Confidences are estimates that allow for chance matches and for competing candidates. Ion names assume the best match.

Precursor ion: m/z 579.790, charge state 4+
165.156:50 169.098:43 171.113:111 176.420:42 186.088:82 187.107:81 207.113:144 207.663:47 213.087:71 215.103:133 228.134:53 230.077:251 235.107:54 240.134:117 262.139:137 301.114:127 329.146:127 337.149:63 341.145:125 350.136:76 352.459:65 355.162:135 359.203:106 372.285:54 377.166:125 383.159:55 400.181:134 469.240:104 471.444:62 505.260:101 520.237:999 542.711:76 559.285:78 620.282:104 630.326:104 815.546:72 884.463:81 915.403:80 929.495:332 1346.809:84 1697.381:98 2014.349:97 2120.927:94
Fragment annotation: 187.107 a2; 215.103 b2; 262.139 y2; 301.114 int. DNA; 329.146 b3; 341.145 int. PDQ; 350.136 int. SFD; 377.166 y3; 383.159 b4-17; 400.181 b4; 469.240 int. PDQK; 505.260 y4; 620.282 y5; 929.495 y8
Candidates:
1. VDNAVASFDPDQKPIVDKDDK, probability 90%
Modified residues: none; Molecular formula: C100H158N26O37; Backbone bonds with an ion: 8 of 20; From protein: Cag pathogenicity island protein 26 (cagA, A0A2Z5W9U8); Location: 37-57; Organism: Helicobacter pylori; Neutral mass: 2315.131 Da; Order not fixed by the main ion series: V1-D2, V5-K13, P14-V16, D20-K21

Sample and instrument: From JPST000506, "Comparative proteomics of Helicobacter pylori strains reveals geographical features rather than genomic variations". Sample details: organism: Helicobacter pylori. Protease: trypsin.